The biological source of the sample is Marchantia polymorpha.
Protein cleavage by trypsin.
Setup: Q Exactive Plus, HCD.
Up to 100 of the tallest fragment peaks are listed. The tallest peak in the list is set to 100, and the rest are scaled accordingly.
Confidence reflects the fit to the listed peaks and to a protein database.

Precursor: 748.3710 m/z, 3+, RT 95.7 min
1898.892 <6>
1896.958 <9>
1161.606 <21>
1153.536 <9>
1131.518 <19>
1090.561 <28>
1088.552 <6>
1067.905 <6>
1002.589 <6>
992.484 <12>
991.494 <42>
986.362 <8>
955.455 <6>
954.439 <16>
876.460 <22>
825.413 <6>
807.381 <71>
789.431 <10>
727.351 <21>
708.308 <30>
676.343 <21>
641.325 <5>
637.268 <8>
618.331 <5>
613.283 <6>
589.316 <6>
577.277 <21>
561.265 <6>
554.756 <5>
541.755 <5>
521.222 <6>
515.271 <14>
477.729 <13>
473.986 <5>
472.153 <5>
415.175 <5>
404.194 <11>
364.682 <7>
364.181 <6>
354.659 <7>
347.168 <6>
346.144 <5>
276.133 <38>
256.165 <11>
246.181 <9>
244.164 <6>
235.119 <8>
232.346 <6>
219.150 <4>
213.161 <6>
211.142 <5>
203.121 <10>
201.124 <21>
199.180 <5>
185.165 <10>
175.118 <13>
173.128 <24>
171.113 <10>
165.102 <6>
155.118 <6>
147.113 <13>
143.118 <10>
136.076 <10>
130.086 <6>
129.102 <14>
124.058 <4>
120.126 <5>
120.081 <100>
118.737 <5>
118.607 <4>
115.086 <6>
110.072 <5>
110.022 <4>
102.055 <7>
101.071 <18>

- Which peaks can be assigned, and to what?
  * 147.113 = y1 +K
* 246.181 = y2 +V
* 173.128 = y3²⁺ +V
* 589.316 = y5 +DE
* 676.343 = y6 +S
* 789.431 = y7 +I
* 876.460 = y8 +S
* 991.494 = y9 +D
* 1090.561 = y10 +V
* 1161.606 = y11 +A
* 235.119 = b2 +HP
* 637.268 = b6
* 708.308 = b7 +A
* 354.659 = b7²⁺
* 807.381 = b8 +V
* 404.194 = b8²⁺
* 954.439 = b9 +F
* 477.729 = b9²⁺
* 541.755 = b10²⁺ +Q
* 1153.536 = b11 +A
* 577.277 = b11²⁺
* 1898.892 = b18
* 129.102 = y1-H2O
* 130.086 = y1-NH3
* 143.118 = int AV-CO
* 171.113 = int AV
* 201.124 = int SI
* 276.133 = int FQ
* 347.168 = int FQA
* 101.071 = Imm-Q
* 102.055 = Imm-E
* 110.072 = Imm-H
* 120.081 = Imm-F

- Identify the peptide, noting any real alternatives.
  HPEAMAAVFQAVDSISDEVVK [0.99]